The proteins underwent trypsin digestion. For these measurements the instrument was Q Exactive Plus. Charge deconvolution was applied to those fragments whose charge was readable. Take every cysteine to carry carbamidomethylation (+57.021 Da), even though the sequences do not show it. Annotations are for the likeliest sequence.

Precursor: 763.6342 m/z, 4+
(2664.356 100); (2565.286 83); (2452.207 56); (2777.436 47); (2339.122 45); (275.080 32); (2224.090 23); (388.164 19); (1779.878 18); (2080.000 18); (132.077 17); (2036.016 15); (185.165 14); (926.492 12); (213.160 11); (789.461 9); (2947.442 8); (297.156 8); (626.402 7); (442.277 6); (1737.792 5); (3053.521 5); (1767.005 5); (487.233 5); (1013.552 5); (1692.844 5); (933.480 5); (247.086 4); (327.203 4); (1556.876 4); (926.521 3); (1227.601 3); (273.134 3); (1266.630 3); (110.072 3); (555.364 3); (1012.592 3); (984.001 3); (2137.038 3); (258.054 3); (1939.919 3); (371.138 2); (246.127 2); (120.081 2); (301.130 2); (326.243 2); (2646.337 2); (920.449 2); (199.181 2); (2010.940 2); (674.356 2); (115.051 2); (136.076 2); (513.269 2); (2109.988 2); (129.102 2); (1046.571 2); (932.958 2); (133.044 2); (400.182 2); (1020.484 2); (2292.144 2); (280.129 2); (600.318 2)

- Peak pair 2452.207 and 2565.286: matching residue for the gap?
  A difference of 113.079 is observed; it matches leucine or isoleucine (L/I), residue mass 113.084.

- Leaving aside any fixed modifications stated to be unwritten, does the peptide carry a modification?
  No, nothing to report.

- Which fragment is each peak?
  {"110.072": "immonium H", "133.044": "immonium C(cam)", "136.076": "immonium Y", "185.165": "IV-CO internal", "213.160": "IV internal", "247.086": "a2", "258.054": "b2-NH3", "273.134": "HY-CO internal", "275.080": "b2", "301.130": "HY internal", "326.243": "IVL internal", "371.138": "b3-NH3", "388.164": "b3", "442.277": "y4", "487.233": "b4", "555.364": "y5", "600.318": "b5", "626.402": "y6", "789.461": "y7", "926.492": "y23+++", "926.521": "y8", "1013.552": "y9", "2036.016": "y16", "2224.090": "y18", "2339.122": "y19", "2452.207": "y20", "2565.286": "y21", "2646.337": "y22-H2O", "2664.356": "y22", "2777.436": "y23"}

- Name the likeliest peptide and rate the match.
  {"NCIVLIDSTPYRQWYESHYALPLGR": 0.99}

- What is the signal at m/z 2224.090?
  The peak at m/z 2224.090 is y18: the last 18 residues (STPYRQWYESHYALPLGR), charge 1+.

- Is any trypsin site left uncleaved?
  Cleavage did not occur after R12; the total is 1.